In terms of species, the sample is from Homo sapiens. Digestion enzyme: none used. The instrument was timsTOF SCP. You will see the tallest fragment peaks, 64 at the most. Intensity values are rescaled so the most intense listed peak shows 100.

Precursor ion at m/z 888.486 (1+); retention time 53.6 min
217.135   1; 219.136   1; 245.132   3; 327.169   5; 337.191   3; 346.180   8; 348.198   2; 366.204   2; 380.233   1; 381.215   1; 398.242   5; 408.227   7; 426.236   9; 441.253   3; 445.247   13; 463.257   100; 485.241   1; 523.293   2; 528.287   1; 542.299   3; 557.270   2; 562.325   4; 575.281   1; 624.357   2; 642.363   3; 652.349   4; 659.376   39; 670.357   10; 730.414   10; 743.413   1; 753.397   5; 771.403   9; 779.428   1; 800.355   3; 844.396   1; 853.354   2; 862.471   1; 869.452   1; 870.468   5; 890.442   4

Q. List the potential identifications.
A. ASAPVPFTV
Assignment confidence: 99%

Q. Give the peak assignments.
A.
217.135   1 [internal PF-CO]; 219.136   1 [y2]; 245.132   3 [internal PF]; 327.169   5 [b4]; 337.191   3 [none]; 346.180   8 [internal PFT]; 348.198   2 [y3-H2O]; 366.204   2 [y3]; 380.233   1 [none]; 381.215   1 [none]; 398.242   5 [a5]; 408.227   7 [b5-H2O]; 426.236   9 [b5]; 441.253   3 [internal PVPF]; 445.247   13 [y4-H2O]; 463.257   100 [y4]; 485.241   1 [none]; 523.293   2 [b6]; 528.287   1 [none]; 542.299   3 [internal PVPFT]; 557.270   2 [none]; 562.325   4 [y5]; 575.281   1 [none]; 624.357   2 [none]; 642.363   3 [a7]; 652.349   4 [b7-H2O]; 659.376   39 [y6]; 670.357   10 [b7]; 730.414   10 [y7]; 743.413   1 [a8]; 753.397   5 [b8-H2O]; 771.403   9 [b8]; 779.428   1 [none]; 800.355   3 [none]; 844.396   1 [none]; 853.354   2 [none]; 862.471   1 [none]; 869.452   1 [none]; 870.468   5 [precursor-H2O]; 890.442   4 [none]

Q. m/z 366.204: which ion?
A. The annotation at m/z 366.204 is y3, which stands for the last 3 residues (FTV), charge 1+.

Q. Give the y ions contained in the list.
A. y2, y3, y4, y5, y6 and y7.

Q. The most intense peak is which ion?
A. The peak at m/z 463.257 is y4: the last 4 residues (PFTV), charge 1+.